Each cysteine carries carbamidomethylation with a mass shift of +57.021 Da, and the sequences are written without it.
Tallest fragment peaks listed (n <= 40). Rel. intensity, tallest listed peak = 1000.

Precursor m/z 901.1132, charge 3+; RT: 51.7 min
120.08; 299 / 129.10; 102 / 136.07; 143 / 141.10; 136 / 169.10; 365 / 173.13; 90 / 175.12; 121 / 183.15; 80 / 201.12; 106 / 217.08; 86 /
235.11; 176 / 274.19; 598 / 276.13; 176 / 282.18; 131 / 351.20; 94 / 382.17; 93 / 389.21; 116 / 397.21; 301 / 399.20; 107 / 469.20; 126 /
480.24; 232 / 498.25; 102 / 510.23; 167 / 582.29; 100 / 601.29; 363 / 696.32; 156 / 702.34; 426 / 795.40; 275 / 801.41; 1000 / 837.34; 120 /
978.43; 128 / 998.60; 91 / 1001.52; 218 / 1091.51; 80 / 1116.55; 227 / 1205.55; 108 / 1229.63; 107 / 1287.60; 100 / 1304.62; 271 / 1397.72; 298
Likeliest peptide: YAFQPENQINVPALDTVVTPDDVR (secure)
Molecular formula: C120H185N31O40
Explained intensity: 86%
Bond coverage: 16 of 23
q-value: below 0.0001
Species: Homo sapiens
Observed mass: 2700.318 Da
Order not fixed by the main ion series: Y1-A2, P5-Q8, P12-A13, T16-V17, P20-D21
Interpreted peaks:
immonium F: 120.08
immonium Y: 136.07
int PA-CO: 141.10
int PA: 169.10
int TV-CO: 173.13
y1: 175.12
int TV: 201.12
int DT: 217.08
b2: 235.11
y2: 274.19
int FQ: 276.13
int PAL: 282.18
b3: 382.17
y3: 389.21
int PALD: 397.21
int QPEN: 469.20
int PALDT: 498.25
b4: 510.23
int PENQI: 582.29
y5: 601.29
int PENQIN: 696.32
y6: 702.34
y7: 801.41
b8: 978.43
y9: 1001.52
b9: 1091.51
y10: 1116.55
b10: 1205.55
y11: 1229.63
b11-NH3: 1287.60
b11: 1304.62
y13: 1397.72

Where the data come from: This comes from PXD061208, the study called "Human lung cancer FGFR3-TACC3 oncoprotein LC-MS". The analysed material came from Homo sapiens. Sample details: strain: A549; material: cell lysate immunoprecipitate; extract: anti-FLAG immunoprecipitation. The digesting enzyme was trypsin. Acquired on Orbitrap Exploris 480 with HCD.